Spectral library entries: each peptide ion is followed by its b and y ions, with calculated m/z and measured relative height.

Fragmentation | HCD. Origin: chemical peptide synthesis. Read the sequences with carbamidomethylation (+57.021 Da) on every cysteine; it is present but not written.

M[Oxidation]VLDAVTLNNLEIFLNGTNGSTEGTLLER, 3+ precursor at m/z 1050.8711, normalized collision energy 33
175.12(999) y1
304.16(188) y2
417.25(117) y3
688.40(211) y6
854.93(132) y16++
911.47(157) y17++
918.49(580) y8
1032.53(121) y19++
1062.54(313) y10
1176.59(273) y11
1334.65(242) y13
1448.70(246) y14
1708.85(423) y16

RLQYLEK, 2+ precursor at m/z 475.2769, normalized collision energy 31
147.11(999) y1
270.19(44) b2
276.16(371) y2
281.16(49) b4++
337.70(26) b5++
389.24(48) y3
398.25(389) b3
552.30(61) y4
561.31(754) b4
674.40(820) b5
680.36(30) y5
793.45(35) y6
803.44(843) b6

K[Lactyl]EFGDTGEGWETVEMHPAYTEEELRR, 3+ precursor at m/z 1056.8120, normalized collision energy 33
175.12(433) y1
330.17(806) b2
444.30(87) y3
477.23(305) b3
548.28(82) y8++
632.32(999) y10++
649.28(89) b5
930.95(189) y15++
995.47(213) y16++
1088.51(115) y17++
1117.02(616) y18++
1210.05(268) y20++
1260.58(421) y21++
1263.63(187) y10
1346.60(250) y23++
1420.14(419) y24++

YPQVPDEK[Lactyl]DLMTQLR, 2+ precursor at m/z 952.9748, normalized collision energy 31
175.12(180) y1
261.12(140) b2
288.20(57) y2
389.18(375) b3
416.26(37) y3
488.25(283) b4
517.31(41) y4
603.31(9) y9++
629.30(6) b10++
648.35(59) y5
709.35(129) y11++
758.89(38) y12++
761.43(132) y6
809.38(3) b13++
822.92(3) y13++
871.44(67) y14++
876.46(89) y7
1076.58(56) y8
1205.62(74) y9
1257.60(37) b10
1320.65(42) y10
1388.64(2) b11
1417.70(999) y11
1516.77(65) y12
1644.83(18) y13

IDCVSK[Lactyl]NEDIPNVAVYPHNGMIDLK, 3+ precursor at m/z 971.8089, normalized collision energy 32
147.11(199) y1
229.12(224) b2
260.20(599) y2
310.18(1) y5++
375.22(125) y3
389.15(2) b3
464.24(219) y8++
488.31(42) y4
512.77(180) y9++
575.25(3) b5
594.30(76) y10++
619.35(25) y5
643.83(41) y11++
676.37(101) y6
679.35(45) y12++
728.88(14) y13++
729.33(7) b12++
775.37(5) b6
778.87(6) b13++
790.41(126) y7
814.39(11) b14++
834.43(423) y15++
890.97(69) y16++
927.47(215) y8
1013.01(18) y18++
1018.45(3) b8
1024.52(999) y9
1070.03(36) y19++
1148.04(3) b20++
1170.09(21) y20++
1187.59(422) y10
1213.60(86) y21++
1246.56(5) b10
1263.14(8) y22++
1270.10(4) b22++
1286.66(189) y11
1343.15(7) y23++
1357.69(255) y12
1384.16(7) b24++
1456.76(71) y13
1457.66(4) b12
1556.73(6) b13
1570.80(28) y14
1667.86(339) y15
1780.94(13) y16

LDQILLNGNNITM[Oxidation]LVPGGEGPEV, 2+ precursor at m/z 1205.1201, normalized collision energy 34
229.12(27) b2
247.13(7) y2
344.18(135) y3
357.18(78) b3
401.20(104) y4
470.26(64) b4
530.25(17) y5
583.34(54) b5
587.27(35) y6
644.29(29) y7
696.43(28) b6
741.34(999) y8
810.47(11) b7
840.41(102) y9
867.49(7) b8
953.49(5) y10
981.54(4) b9
1095.58(18) b10
1208.66(20) b11
1309.71(9) b12

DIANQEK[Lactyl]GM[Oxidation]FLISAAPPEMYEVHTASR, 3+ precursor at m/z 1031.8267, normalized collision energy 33
175.12(185) y1
229.12(124) b2
300.16(72) b3
333.19(44) y3
434.24(75) y4
542.26(44) b5
571.29(98) y5
660.31(221) y11++
670.36(105) y6
671.30(65) b6
708.83(999) y12++
799.41(71) y7
962.47(120) y8
1075.47(51) b9
1093.51(103) y9
1222.54(59) b10
1222.55(59) y10
1319.60(251) y11
1335.62(47) b11
1416.66(626) y12
1416.66(626) b25++
1487.69(59) y13
1645.76(69) y15

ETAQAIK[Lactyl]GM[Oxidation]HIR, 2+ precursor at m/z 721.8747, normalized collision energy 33
175.12(684) y1
231.10(175) b2
288.20(242) y2
302.13(147) b3
415.22(101) y6++
425.26(169) y3
430.19(120) b4
501.23(300) b5
572.30(127) y4
606.83(233) y10++
629.32(888) y5
829.43(999) y6
942.52(672) y7
1013.56(856) y8
1141.61(236) y9
1212.65(113) y10

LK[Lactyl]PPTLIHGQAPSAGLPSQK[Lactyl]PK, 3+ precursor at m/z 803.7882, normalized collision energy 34
147.11(107) y1
244.17(338) y2
314.21(558) b2
378.72(145) y6++
411.26(28) b3
444.28(146) y3
572.34(34) y4
591.33(55) y11++
609.36(34) b5
659.37(219) y5
756.43(999) y6
787.92(77) y15++
844.46(225) y16++
869.51(47) y7
926.53(198) y8
951.53(22) y18++
997.57(81) y9
1000.05(116) y19++
1048.58(907) y20++
1084.60(88) y10
1181.65(538) y11
1252.69(93) y12
1380.75(27) y13
1437.77(214) y14
1574.83(171) y15
1687.91(22) y16

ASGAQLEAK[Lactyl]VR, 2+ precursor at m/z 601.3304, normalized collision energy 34
159.08(73) b2
175.12(168) y1
216.10(221) b3
274.19(101) y2
287.14(164) b4
415.19(66) b5
458.27(10) y7++
474.30(149) y3
528.28(21) b6
545.34(535) y4
674.38(969) y5
728.36(5) b8
787.47(999) y6
915.53(539) y7
986.56(85) y8
1027.54(13) b10
1043.58(179) y9
1130.62(21) y10